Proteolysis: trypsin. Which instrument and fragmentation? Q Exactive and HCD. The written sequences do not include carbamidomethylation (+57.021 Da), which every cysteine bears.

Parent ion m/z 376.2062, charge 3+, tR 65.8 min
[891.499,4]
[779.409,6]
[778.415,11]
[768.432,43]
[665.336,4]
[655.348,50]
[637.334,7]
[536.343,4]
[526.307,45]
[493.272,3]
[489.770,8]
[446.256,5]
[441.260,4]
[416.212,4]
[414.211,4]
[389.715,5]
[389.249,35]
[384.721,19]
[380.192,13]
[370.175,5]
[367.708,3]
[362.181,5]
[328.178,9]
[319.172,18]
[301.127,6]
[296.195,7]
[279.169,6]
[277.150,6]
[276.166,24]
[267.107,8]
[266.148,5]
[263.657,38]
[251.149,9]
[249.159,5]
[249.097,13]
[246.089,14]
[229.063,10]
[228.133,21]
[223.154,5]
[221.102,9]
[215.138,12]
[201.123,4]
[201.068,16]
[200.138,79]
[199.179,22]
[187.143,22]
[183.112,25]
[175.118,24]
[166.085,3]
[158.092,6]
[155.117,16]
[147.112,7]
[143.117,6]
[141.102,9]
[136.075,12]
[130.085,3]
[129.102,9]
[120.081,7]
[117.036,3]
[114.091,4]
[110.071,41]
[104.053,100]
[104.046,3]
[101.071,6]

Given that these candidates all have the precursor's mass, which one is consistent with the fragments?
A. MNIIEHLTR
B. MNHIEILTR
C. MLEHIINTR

Candidate A, MNIIEHLTR. b and y ions with a match: 11 for A, 5 for B and 2 for C.

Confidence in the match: 99%
Fragment assignments:
175.118	y1
276.166	y2
389.249	y3
526.307	y4
263.657	y4^2+
655.348	y5
328.178	y5^2+
768.432	y6
384.721	y6^2+
441.260	y7^2+
246.089	b2
158.092	y1-NH3
637.334	y5-H2O
319.172	y5-H2O^2+
489.770	y8-NH3^2+
229.063	b2-NH3
187.143	int(LT-CO)
200.138	int(NI-CO)
215.138	int(LT)
223.154	int(HL-CO)
228.133	int(NI)
249.097	int(EH-H2O)
251.149	int(HL)
267.107	int(EH)
362.181	int(IEH-H2O)
380.192	int(IEH)
493.272	int(IIEH)
104.053	M immonium
110.071	H immonium